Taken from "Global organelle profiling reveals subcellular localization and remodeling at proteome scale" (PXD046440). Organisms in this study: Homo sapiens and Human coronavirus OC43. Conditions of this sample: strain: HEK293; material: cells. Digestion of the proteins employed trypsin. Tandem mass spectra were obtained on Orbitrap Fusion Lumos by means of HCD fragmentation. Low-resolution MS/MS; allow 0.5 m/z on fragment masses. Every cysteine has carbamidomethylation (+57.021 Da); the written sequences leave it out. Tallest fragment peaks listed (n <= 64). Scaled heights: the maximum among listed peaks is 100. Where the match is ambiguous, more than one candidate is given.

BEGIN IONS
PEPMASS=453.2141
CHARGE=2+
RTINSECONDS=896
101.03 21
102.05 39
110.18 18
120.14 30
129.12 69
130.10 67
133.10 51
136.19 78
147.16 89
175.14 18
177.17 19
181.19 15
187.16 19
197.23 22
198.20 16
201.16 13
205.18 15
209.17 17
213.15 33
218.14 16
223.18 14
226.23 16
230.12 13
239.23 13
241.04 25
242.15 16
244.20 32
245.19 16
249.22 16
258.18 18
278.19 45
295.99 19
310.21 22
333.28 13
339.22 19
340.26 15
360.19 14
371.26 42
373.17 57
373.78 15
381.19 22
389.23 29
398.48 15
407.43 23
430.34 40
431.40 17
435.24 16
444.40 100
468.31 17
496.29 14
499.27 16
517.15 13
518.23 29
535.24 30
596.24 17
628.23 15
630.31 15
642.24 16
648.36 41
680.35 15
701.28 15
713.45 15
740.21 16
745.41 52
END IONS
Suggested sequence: CPLQEMK [0.99]
Formula: C37H64N10O12S2 | Calculated monoisotopic mass: 904.4147 Da | Error: -1.1 ppm | Share of listed intensity explained: 41% | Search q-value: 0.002 | Protein: ATP-dependent RNA helicase DDX55 (DDX55, Q8NHQ9) | Position in protein: 389-395 | Protein's organism: Homo sapiens | Observed mass: 904.414 Da
Peak assignments:
147.16  y(1)
278.19  y(2)
535.24  y(4)
648.36  y(5)
745.41  y(6)
373.17  y(6)++
258.18  b(2)
371.26  b(3)
499.27  b(4)
628.23  b(5)
129.12  y(1)-H2O
389.23  y(3)-H2O
518.23  y(4)-NH3
133.10  a(1)
230.12  a(2)
444.40  parent-H2O++